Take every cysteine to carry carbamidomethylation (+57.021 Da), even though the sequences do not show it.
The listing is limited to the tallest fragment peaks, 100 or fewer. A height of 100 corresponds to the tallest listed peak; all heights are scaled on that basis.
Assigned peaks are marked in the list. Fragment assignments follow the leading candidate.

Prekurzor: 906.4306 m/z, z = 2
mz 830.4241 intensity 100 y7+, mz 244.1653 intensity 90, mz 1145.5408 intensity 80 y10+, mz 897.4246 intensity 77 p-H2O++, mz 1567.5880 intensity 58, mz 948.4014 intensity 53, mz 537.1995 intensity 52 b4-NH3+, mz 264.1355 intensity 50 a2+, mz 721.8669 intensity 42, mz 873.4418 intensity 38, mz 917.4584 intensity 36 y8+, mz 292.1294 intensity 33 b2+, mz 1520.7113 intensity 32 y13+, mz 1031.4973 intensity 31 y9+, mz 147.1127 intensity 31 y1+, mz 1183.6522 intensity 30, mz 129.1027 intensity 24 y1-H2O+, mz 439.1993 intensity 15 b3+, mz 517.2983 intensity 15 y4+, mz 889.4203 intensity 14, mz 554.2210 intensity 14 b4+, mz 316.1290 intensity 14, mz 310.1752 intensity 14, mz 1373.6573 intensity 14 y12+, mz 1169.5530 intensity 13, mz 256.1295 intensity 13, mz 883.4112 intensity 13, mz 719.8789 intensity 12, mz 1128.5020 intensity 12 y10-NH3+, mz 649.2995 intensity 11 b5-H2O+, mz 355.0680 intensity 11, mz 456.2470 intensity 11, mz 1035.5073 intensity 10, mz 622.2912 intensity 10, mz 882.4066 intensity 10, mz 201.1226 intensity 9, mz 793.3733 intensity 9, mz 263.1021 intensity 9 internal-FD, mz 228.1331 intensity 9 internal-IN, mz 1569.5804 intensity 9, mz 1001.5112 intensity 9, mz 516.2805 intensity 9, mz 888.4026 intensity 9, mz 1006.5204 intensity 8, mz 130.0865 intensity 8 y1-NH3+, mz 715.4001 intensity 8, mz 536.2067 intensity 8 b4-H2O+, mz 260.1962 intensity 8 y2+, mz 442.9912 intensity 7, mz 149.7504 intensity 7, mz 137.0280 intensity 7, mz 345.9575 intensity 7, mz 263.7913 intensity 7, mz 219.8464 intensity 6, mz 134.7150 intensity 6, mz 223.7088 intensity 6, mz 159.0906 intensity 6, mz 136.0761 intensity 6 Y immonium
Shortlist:
  QYFDINNSPSEEQIK (prob. 99%)
Molecular formula: C79H118N20O29
Monoisotopic mass: 1810.8374 Da
Mass error: +5.1 ppm
Bonds covered: 10 of 14
Organism: Homo sapiens
Precursor neutral mass: 1810.847 Da

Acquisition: Organism of origin: Homo sapiens. Recorded for this sample: strain: U2OS; treatment: hydroxyurea; time: 2 h; extract: His10-SUMO-2 conjugate purification (denaturing). Proteolysis was carried out with trypsin. Fragmentation | HCD.